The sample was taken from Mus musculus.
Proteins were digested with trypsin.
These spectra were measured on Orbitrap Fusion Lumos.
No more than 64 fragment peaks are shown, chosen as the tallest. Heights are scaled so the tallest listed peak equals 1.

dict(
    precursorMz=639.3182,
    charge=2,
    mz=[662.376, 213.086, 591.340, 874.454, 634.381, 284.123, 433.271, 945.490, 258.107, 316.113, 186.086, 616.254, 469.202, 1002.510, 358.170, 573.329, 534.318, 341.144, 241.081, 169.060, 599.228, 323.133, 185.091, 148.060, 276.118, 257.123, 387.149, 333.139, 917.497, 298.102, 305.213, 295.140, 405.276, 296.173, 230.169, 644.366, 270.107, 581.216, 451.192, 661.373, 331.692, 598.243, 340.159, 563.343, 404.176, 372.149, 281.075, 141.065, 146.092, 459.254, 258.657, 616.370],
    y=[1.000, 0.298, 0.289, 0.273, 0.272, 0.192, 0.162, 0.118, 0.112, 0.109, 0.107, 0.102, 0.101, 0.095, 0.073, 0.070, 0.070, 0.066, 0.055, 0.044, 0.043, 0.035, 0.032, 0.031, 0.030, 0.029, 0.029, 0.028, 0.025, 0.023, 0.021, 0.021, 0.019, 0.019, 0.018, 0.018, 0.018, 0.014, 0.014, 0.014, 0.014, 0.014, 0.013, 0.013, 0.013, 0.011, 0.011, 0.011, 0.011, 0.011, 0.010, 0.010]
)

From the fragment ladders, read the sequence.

Neutral mass 1276.622 Da (precursor m/z 639.3182, 2+).

The y-ion series, read from the C-terminus, with a start of 19.018 (water plus a proton):
y1 148.060: +129.042 = E
y2 276.118: +128.058 = Q
y3 333.139: +57.021 = G
y4 404.176: +71.037 = A
y6 616.254: +212.078 = a gap that may be D + P (this step gives no order)
Gap between the last y ion and the whole peptide (MH+): 661.38 = residues left unassigned

Reading from the N-terminal end, the b series starts at a proton (1.007):
b1 433.271: +432.264 = Q with the terminal +304.21
b2 534.318: +101.047 = T
b3 591.340: +57.022 = G
b4 662.376: +71.036 = A
b6 874.454: +212.078 = a gap that may be D + P (this step gives no order)
b7 945.490: +71.036 = A
b8 1002.510: +57.020 = G
Final b -> MH+ less water: 257.11 = a gap that may be A + W, or E + Q (this step gives no order)

Together the steps give [+304.2071]-QTGA(212.078 Da)AGQE, with each open stretch written as its mass.

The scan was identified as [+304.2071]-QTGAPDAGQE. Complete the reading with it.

PD accounts for the 212.078 gap (calc. 212.080).
The whole peptide comes to 1276.622 Da, against 1276.622 measured.

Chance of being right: 99%
Matched peaks:
mz,ion
148.060,y1
185.091,internal-PD-CO
186.086,internal-GQ
213.086,internal-PD
257.123,internal-AGQ
258.107,y2-H2O
276.118,y2
284.123,internal-APD
305.213,whole tag
316.113,y3-NH3
333.139,y3
341.144,internal-GAPD
372.149,internal-DAGQ
387.149,y4-NH3
404.176,y4
405.276,a1
433.271,b1
469.202,internal-PDAGQ
534.318,b2
563.343,a3
573.329,b3-H2O
591.340,b3
598.243,y6-H2O
599.228,y6-NH3
616.254,y6
634.381,a4
644.366,b4-H2O
662.376,b4
874.454,b6
917.497,a7
945.490,b7
1002.510,b8